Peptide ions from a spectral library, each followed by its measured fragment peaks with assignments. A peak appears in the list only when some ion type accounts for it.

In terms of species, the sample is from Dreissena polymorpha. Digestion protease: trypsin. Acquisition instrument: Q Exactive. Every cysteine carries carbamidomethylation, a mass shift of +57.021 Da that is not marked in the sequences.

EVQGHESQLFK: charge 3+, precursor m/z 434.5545
- "101.0713","38.1" "immonium Q"
- "102.0550","11.3" "a1"
- "110.0714","24.6" "immonium H"
- "120.0808","50.8" "immonium F"
- "129.1022","100.0" "y1-H2O"
- "130.0863","32.9" "y1-NH3"
- "147.1126","49.4" "y1"
- "201.1229","32.9" "a2"
- "211.1073","15.8" "b2-H2O"
- "276.1713","4.0" "y2-H2O"
- "294.1810","37.1" "y2"
- "306.1193","19.3" "int. GHE-H2O"
- "324.1318","2.9" "int. GHE"
- "329.1799","3.7" "a3"
- "339.1644","3.9" "b3-H2O"
- "407.2638","9.0" "y3"
- "444.7323","15.5" "y7 2+"
- "473.2411","10.1" "y8 2+"
- "528.2632","8.3" "y9-H2O 2+"
- "528.7593","29.8" "y9-NH3 2+"
- "622.3491","17.8" "y5"
- "751.4003","21.0" "y6"
- "888.4559","2.5" "y7"
Confidence: confident, 99%

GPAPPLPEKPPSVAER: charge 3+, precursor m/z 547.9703
- "127.0866","47.4" "a2"
- "141.1024","11.8" "int. PA-CO"
- "155.0814","66.2" "b2"
- "158.0921","3.1" "y1-NH3"
- "167.1180","5.8" "int. PP-CO"
- "169.0969","13.0" "int. PA"
- "175.1194","28.6" "y1"
- "183.1492","26.6" "int. PL-CO"
- "195.1130","9.0" "int. PP"
- "198.1248","6.7" "a3"
- "199.1080","12.2" "int. PE-CO"
- "208.1079","18.6" "b3-H2O"
- "211.1439","17.4" "int. PL"
- "226.1180","20.3" "b3"
- "227.1024","28.9" "int. PE"
- "266.1502","9.8" "int. PAP"
- "295.1736","2.4" "a4"
- "308.1964","18.4" "int. PPL"
- "323.1730","3.4" "b4"
- "329.6790","15.4" "y6 2+"
- "355.1979","38.2" "int. PEK"
- "375.1978","3.6" "y3"
- "378.2057","56.5" "y7 2+"
- "442.2534","8.4" "y8 2+"
- "472.9332","29.4" "y13 3+"
- "474.2657","16.9" "y4"
- "534.2944","9.7" "int. PPLPE"
- "555.3010","45.0" "y10 2+"
- "561.2999","14.7" "y5"
- "611.8428","6.8" "y11 2+"
- "658.3522","45.7" "y6"
- "660.3672","13.6" "y12 2+"
- "662.3909","21.3" "int. PPLPEK"
- "708.8964","41.6" "y13 2+"
- "738.3821","3.8" "y7-NH3"
- "744.4070","2.9" "y14 2+"
- "755.4043","100.0" "y7"
- "883.4991","14.0" "y8"
- "1012.5401","5.9" "y9"
- "1092.5667","2.7" "y10-NH3"
- "1109.5944","53.1" "y10"
- "1319.7286","11.9" "y12"
Confidence: confident, 99%

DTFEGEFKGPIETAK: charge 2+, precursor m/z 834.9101
- "120.0809","100.0" "immonium F"
- "129.1023","75.6" "y1-H2O"
- "130.0864","23.3" "y1-NH3"
- "147.1128","47.1" "y1"
- "187.0713","9.5" "int. EG"
- "189.0869","13.9" "a2"
- "199.0709","12.5" "b2-H2O"
- "200.1394","10.7" "y2-H2O"
- "201.1235","21.7" "y2-NH3"
- "203.1025","20.2" "int. ET-CO"
- "213.0866","5.5" "int. ET-H2O"
- "217.0815","26.8" "b2"
- "218.1500","31.3" "y2"
- "231.0958","21.2" "int. ET"
- "249.1241","11.6" "int. TF"
- "276.1695","5.7" "int. FK"
- "277.1167","25.2" "int. FE"
- "316.1133","10.2" "int. EGE"
- "319.1975","31.4" "y3"
- "346.1382","35.4" "b3-H2O"
- "364.1506","4.9" "b3"
- "430.2304","10.0" "y4-H2O"
- "448.2372","22.9" "y4"
- "588.8151","13.1" "y11 2+"
- "658.3763","15.3" "y6"
- "661.2443","5.8" "b6-H2O"
- "679.2596","11.8" "b6"
- "697.3900","6.0" "y7-H2O"
- "715.3990","80.8" "y7"
- "726.8702","20.8" "y13 2+"
- "777.3967","11.2" "y14 2+"
- "808.3170","4.9" "b7-H2O"
- "825.9084","13.3" "p-H2O 2+"
- "843.4858","42.3" "y8"
- "990.5603","36.4" "y9"
- "1119.6014","10.5" "y10"
- "1158.6140","5.9" "y11-H2O"
- "1176.6238","44.2" "y11"
- "1287.6490","4.8" "y12-H2O"
- "1305.6761","17.4" "y12"
- "1350.6309","5.3" "b12"
Confidence: confident, 99%

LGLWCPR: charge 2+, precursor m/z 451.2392
- "70.0659","5.7" "immonium P"
- "86.0969","100.0" "immonium L/I"
- "143.1178","15.9" "a2"
- "159.0913","9.3" "immonium W"
- "171.1128","11.4" "b2"
- "175.1190","7.3" "y1"
- "255.1450","7.7" "y2-NH3"
- "272.1725","10.9" "y2"
- "301.1316","2.6" "y4-NH3 2+"
- "309.6454","2.1" "y4 2+"
- "415.1772","2.7" "y3-NH3"
- "432.2018","18.5" "y3"
- "618.2818","32.9" "y4"
- "731.3644","7.0" "y5"
- "788.3886","19.5" "y6"
Confidence: confident, 99%

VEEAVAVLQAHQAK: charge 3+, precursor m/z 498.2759
- "110.0715","21.4" "immonium H"
- "129.1024","84.0" "y1-H2O"
- "130.0862","18.8" "y1-NH3"
- "147.1128","27.2" "y1"
- "200.1390","14.4" "y2-H2O"
- "201.1232","100.0" "a2"
- "218.1500","6.4" "y2"
- "229.1180","53.6" "b2"
- "242.1495","24.1" "int. AVA"
- "270.1812","7.9" "int. VAV"
- "282.1449","21.4" "int. EAV-H2O"
- "300.1559","19.3" "int. EAV"
- "312.1195","16.3" "int. EEA-H2O"
- "328.1964","12.7" "y3-H2O"
- "329.1819","10.9" "y3-NH3"
- "330.1304","19.3" "int. EEA"
- "337.1605","19.1" "int. QAH"
- "346.2090","14.2" "y3"
- "358.1621","8.1" "b3"
- "398.2290","12.8" "y7 2+"
- "411.1877","11.4" "b4-H2O"
- "429.1989","9.8" "b4"
- "447.7612","7.6" "y8 2+"
- "483.2708","34.4" "y4"
- "554.3062","33.8" "y5"
- "665.3383","19.9" "y6-NH3"
- "682.3632","27.5" "y6"
- "778.4123","6.8" "y7-NH3"
- "795.4516","56.7" "y7"
- "894.5153","25.3" "y8"
- "965.5507","41.1" "y9"
- "1064.6105","7.4" "y10"
Confidence: confident, 99%